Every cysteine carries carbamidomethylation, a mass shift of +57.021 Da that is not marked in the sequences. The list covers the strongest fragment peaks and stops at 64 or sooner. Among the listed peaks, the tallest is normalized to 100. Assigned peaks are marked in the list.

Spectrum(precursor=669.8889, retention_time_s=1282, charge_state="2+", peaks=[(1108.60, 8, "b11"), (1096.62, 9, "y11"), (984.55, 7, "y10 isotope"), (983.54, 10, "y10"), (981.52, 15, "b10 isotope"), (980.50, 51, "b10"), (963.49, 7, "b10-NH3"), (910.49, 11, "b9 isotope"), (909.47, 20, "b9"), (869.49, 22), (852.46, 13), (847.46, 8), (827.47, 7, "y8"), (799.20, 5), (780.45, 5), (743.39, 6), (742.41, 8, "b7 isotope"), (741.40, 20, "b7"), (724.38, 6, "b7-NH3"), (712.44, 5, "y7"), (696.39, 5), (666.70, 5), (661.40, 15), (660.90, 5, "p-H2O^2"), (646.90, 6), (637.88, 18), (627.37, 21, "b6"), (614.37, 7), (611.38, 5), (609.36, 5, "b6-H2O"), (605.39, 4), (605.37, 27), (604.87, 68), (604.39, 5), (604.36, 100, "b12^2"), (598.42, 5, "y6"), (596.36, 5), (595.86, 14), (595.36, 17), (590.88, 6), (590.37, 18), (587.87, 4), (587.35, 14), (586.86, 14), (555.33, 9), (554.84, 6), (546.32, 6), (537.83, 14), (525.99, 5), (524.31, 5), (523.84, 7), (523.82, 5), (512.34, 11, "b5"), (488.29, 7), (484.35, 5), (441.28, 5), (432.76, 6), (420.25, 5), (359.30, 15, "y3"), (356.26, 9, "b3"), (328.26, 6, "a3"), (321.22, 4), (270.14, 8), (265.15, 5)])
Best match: KNIGVDNPAAKVL
Confidence in the match: 0.99
Could also be: none close
Mods: none | Formula: C59H103N17O18 | Precursor mass error: -2.6 ppm | Intensity explained: 47% | Bonds covered: 9 of 12 | Neutral mass: 1337.763 Da | Order not fixed by the main ion series: K1-N2, G4-V5, P8-A9

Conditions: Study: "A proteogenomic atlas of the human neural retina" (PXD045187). Sample origin: Homo sapiens. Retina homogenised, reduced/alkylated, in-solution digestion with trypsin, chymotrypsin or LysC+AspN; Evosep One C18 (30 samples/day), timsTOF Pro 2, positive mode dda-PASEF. The sample: material: neural retina; clinical group: healthy (no visual impairment). Digested with chymotrypsin. Tandem mass spectra were obtained on timsTOF Pro 2. Low-resolution MS/MS; allow 0.5 m/z on fragment masses.